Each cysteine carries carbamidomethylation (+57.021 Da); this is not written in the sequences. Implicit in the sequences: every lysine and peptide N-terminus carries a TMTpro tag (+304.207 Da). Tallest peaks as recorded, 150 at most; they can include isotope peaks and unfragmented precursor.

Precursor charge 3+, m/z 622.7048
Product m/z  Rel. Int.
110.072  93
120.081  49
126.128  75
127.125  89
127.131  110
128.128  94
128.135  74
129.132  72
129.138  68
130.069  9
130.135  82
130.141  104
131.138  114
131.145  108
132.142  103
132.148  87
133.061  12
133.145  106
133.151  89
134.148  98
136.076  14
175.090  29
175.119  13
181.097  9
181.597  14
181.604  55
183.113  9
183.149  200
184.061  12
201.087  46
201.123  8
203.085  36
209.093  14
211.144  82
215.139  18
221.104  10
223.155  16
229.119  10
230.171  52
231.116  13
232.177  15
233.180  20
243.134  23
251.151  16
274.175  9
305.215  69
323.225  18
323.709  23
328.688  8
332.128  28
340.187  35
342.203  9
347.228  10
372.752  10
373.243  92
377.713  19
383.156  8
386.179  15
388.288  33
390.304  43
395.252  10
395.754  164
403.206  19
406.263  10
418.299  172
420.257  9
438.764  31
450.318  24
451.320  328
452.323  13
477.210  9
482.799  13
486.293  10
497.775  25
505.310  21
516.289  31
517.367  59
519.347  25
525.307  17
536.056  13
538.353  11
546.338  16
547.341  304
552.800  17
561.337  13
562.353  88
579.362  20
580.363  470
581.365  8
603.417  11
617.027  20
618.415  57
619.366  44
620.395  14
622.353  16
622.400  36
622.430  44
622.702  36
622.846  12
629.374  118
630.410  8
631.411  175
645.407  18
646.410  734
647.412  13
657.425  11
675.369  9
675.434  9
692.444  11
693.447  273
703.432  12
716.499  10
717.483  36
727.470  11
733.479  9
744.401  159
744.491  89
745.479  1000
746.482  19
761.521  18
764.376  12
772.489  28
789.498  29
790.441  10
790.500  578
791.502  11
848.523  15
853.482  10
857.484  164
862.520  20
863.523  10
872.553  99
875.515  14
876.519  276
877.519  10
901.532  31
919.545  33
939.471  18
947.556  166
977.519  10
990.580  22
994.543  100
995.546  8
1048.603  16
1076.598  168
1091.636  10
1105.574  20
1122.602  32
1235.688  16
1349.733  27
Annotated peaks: reporter ion (126.13); reporter ion (127.13); reporter ion (127.13); reporter ion (128.13); reporter ion (128.14); reporter ion (129.13); reporter ion (129.14); reporter ion (130.14); reporter ion (130.14); reporter ion (131.14); reporter ion (131.15); reporter ion (132.14); reporter ion (132.15); reporter ion (133.15); reporter ion (133.15); reporter ion (134.15); int. MA-28 (175.09); int. PL-28 (183.15); int. AE (201.09); int. EV-28 (201.12); int. MA (203.09); int. PL (211.14); int. LE-28 (215.14); int. EV (229.12); int. VM (231.12); int. LE (243.13); tag ion (305.22); int. MAE (332.13); int. EPL (340.19); y3^2 (347.23); a1 (390.30); y4^2 (395.75); b1 (418.30); y1 (451.32); y1 13C (452.32); a2 (519.35); b2 (547.34); y7-17^2 (552.80); y2-18 (562.35); y2 (580.36); y2 13C (581.37); precursor-17^3 (617.03); a3 (618.42); precursor^3 (622.70); b3 (646.41); b3 13C (647.41); y3-18 (675.43); y3 (693.45); a4 (717.48); b4-18 (727.47); b4 (745.48); b4 13C (746.48); y4-18 (772.49); y4 (790.50); y4 13C (791.50); a5 (848.52); b5 (876.52); b5 13C (877.52); y5-18 (901.53); y5 (919.55); b6 (947.56); y6 (990.58); a7 (1048.60); b7 (1076.60)
Ranking:
* IEVVMAEPLEK (firm, 99%)
Monoisotopic mass: 1865.0829 Da
Precursor error: +5.2 ppm
Intensity explained: 75%
Bonds covered: 10 of 10
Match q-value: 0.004
Organism: Mus musculus
Order taken from the database: none

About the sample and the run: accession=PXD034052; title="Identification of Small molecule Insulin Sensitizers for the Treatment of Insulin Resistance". The sample is from Mus musculus. Experimental condition: multiplex: pooled TMTpro-16plex channels of mixed experimental conditions. Digestion protease: trypsin. These are HCD spectra acquired on Orbitrap Eclipse.